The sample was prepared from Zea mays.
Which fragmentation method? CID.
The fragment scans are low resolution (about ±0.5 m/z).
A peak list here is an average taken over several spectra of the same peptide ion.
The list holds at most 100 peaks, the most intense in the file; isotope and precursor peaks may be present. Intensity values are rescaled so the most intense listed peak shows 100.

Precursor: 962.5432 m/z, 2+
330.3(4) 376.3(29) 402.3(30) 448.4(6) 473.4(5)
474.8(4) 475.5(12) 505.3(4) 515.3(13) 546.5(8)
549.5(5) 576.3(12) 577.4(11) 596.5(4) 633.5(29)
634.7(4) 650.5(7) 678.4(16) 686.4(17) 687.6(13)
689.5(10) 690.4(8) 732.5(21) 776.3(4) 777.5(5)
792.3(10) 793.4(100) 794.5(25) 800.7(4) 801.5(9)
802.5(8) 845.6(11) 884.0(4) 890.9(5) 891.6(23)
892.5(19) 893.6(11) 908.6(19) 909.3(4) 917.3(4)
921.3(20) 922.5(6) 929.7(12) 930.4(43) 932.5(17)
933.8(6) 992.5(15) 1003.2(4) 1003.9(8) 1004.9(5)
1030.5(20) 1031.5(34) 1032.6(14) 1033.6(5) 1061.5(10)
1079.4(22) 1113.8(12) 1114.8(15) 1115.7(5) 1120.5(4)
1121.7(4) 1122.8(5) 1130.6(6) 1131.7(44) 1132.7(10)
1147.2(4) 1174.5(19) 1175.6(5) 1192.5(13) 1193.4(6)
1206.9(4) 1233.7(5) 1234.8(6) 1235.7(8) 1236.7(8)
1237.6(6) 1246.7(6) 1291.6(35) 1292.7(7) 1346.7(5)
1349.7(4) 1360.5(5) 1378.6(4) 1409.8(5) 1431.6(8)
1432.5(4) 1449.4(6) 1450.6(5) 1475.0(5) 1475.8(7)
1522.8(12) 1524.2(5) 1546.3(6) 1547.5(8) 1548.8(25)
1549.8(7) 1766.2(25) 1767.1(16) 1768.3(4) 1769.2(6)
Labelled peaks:
m/z 376.3: y1+
m/z 402.3: b2+
m/z 475.5: y2+
m/z 515.3: b3+
m/z 546.5: y3+
m/z 633.5: y4+
m/z 634.7: y4+ isotope
m/z 650.5: a4+
m/z 678.4: b4+
m/z 732.5: y5+
m/z 793.4: b5+
m/z 794.5: b5+ isotope
m/z 845.6: y6+
m/z 921.3: b6+
m/z 922.5: b6+ isotope
m/z 932.5: y7+
m/z 992.5: b7+
m/z 1061.5: b8-H2O+
m/z 1079.4: b8+
m/z 1131.7: y9+
m/z 1132.7: y9+ isotope
m/z 1174.5: b9-H2O+
m/z 1192.5: b9+
m/z 1193.4: b9+ isotope
m/z 1246.7: y10+
m/z 1291.6: b10+
m/z 1292.7: b10+ isotope
m/z 1378.6: b11+
m/z 1409.8: y11+
m/z 1431.6: b12-H2O+
m/z 1432.5: b12-H2O+ isotope
m/z 1522.8: y12+
m/z 1548.8: b13+
m/z 1549.8: b13+ isotope
Interpretation: [+229.1629]-GDLYDQASLVSAVK[+229.1629]
Certainty: confident, 99%
Other candidates: none close
Calculated mass: 1923.0719 Da | Intensity explained: 50%